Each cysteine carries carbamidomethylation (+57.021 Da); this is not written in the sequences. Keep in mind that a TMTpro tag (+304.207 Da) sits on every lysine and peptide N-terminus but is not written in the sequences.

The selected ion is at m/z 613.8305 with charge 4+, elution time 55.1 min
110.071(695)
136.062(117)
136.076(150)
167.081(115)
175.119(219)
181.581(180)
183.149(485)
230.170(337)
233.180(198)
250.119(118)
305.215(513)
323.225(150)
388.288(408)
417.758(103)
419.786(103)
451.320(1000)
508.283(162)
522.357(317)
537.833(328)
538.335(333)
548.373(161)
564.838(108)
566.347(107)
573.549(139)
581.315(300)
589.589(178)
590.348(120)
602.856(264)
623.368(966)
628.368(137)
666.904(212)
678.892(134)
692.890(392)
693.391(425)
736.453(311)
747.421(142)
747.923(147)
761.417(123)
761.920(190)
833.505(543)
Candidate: TKYGS[Phospho]QEHPIGDK, probable or T[Phospho]KYGSQEHPIGDK, outside chance
Positional isomers that this scan does not fully resolve.
Mods: phosphorylation on S5
Calculated mass: 2451.2981 Da
Intensity explained: 51%
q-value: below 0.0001
Protein match: Ras GTPase-activating protein 3 (RASA3, Q14644)
Organism: Homo sapiens
Neutral mass: 2451.293 Da
Residues the ladder does not order: T1-K2, Y3-H8
Assigned peaks, taking the likeliest candidate:
451.320 y1
566.347 y2
623.368 y3
736.453 y4
833.505 y5
419.786 b2 2+
628.368 b6-H3PO4 2+
692.890 b7-H3PO4 2+
761.417 b8-H3PO4 2+
110.071 H immonium
136.076 Y immonium
305.215 tag ion
693.391 b7-H3PO4 2+ iso1
761.920 b8-H3PO4 2+ iso1

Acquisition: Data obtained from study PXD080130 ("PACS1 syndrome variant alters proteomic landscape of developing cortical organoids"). The sample was obtained from Homo sapiens. The sample: material: cortical organoids. Protein cleavage by trypsin. Instrument = Orbitrap Fusion Lumos; fragmentation = HCD.